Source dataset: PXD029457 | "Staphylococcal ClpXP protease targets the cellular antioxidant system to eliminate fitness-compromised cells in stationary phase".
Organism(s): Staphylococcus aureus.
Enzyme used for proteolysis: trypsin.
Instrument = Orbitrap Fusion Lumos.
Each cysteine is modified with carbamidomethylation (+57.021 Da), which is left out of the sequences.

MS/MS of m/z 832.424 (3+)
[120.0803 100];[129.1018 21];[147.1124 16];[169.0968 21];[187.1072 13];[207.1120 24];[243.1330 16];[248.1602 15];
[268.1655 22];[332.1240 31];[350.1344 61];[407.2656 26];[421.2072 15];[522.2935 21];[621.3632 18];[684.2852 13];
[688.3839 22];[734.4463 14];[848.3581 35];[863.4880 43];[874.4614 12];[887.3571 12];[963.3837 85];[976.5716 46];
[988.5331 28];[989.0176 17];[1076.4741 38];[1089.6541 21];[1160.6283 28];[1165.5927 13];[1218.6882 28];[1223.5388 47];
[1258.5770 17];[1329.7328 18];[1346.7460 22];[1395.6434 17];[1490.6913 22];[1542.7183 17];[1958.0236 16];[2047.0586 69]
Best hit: FSDVAGADEEKQELIEIVDFLK, 0.99
Share of listed intensity explained: 56%
Neutral mass: 2494.250 Da
Order not shown by the fragments: F1-D3, A5-K11, F20-L21
Peaks accounted for: 147.1124 -> y1, 407.2656 -> y3, 522.2935 -> y4, 621.3632 -> y5, 734.4463 -> y6, 863.4880 -> y7, 976.5716 -> y8, 1089.6541 -> y9, 1218.6882 -> y10, 1346.7460 -> y11, 2047.0586 -> y18, 350.1344 -> b3, 129.1018 -> y1-18, 1329.7328 -> y11-17, 1958.0236 -> y17-18, 1165.5927 -> y21-18^2, 332.1240 -> b3-18, 207.1120 -> a2, 243.1330 -> EL internal, 120.0803 -> Imm-F